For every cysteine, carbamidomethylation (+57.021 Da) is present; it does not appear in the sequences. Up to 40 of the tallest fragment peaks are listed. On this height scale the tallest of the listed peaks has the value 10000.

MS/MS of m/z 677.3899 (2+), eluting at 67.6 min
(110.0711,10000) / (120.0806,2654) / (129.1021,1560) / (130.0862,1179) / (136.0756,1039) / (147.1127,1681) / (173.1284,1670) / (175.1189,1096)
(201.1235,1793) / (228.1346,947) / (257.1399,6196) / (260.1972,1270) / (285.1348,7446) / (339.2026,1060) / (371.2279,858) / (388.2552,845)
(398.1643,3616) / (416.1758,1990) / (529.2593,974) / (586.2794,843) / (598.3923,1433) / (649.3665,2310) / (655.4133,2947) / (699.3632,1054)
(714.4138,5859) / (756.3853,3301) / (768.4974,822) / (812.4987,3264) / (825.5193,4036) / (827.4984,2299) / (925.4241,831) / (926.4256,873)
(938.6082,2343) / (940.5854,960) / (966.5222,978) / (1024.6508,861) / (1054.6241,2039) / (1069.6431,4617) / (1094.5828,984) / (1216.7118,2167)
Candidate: HFMIGLGPLQLK 99%
Modifications: none
Chemical formula: C64H104N16O14S
Calculated mass: 1352.7639 Da
Precursor mass error: +1.0 ppm
Explained intensity: 73%
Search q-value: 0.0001
Source protein: DUF342 domain-containing protein (GQ588_11455, A0A857DJT6)
Protein positions: 488-499
Observed mass: 1352.765 Da
Order not shown by the fragments: P8-L9
Matched peaks: Imm-H (110.0711), Imm-F (120.0806), y(1)-H2O (129.1021), y(1)-NH3 (130.0862), y(1) (147.1127), internal GLG (228.1346), a(2) (257.1399), y(2) (260.1972), b(2) (285.1348), internal PLQ (339.2026), y(3)-NH3 (371.2279), y(3) (388.2552), b(3)-H2O (398.1643), b(3) (416.1758), b(4) (529.2593), b(5) (586.2794), y(5) (598.3923), y(6) (655.4133), b(6) (699.3632), b(7) (756.3853), y(7) (768.4974), y(8) (825.5193), y(9) (938.6082), b(9) (966.5222), y(10) (1069.6431), b(10) (1094.5828), y(11) (1216.7118)

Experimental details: The specimen is from Dehalobacter restrictus. Digestion protease: trypsin. The peptide ions were fragmented by HCD; the mass spectrometer was Orbitrap Exploris 480.